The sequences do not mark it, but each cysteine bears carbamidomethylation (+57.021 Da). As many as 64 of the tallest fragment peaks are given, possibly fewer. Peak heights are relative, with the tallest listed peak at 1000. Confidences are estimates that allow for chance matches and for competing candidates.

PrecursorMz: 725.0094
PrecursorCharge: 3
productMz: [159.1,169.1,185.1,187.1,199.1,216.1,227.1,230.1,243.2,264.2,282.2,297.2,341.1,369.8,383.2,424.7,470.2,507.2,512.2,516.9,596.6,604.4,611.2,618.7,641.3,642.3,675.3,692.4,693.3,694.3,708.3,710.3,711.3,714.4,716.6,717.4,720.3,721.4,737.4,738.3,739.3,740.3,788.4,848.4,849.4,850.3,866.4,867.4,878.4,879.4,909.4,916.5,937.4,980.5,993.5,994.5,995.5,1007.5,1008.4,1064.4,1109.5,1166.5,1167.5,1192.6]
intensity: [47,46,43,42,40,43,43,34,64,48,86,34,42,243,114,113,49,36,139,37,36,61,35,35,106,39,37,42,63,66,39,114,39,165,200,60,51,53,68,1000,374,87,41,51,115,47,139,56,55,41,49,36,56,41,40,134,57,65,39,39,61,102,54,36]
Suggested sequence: VSQGSK(+8)DPAEGDGAQPEETPR(+10)
Confidence: 99%
Calculated monoisotopic mass: 2172.0050 Da | Mass error: +0.6 ppm | Matched intensity: 65% | Bond coverage: 14 of 20 | From protein: Neutral alpha-glucosidase AB (GANAB, Q14697) | Location: 186-206 | Organism: Homo sapiens | Order taken from the database: V1-S2, Q3-D7, P8-A9
Matched peaks:
159.1 a2
169.1 b2-H2O
185.1 y1
187.1 b2
282.2 y2
297.2 b3-H2O
369.8 y6^2
383.2 y3
512.2 y4
618.7 b13^2
641.3 y5
642.3 y5+i
693.3 b7-NH3
710.3 b7
711.3 b7+i
720.3 y6-H2O
721.4 y6-NH3
738.3 y6
739.3 y6+i
848.4 y7-H2O
866.4 y7
867.4 y7+i
878.4 b9
937.4 y8
994.5 y9
995.5 y9+i
1007.5 b10
1008.4 b10+i
1064.4 b11
1109.5 y10
1166.5 y11
1167.5 y11+i

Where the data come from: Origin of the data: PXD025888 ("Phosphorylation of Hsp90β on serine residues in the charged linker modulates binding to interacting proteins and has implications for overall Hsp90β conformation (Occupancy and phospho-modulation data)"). The material is from Homo sapiens. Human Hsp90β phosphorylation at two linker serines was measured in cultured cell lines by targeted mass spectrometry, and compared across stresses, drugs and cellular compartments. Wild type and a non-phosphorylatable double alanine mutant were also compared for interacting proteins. Spectrometer: Orbitrap Fusion. MS2 resolution: low (0.5 m/z tolerance).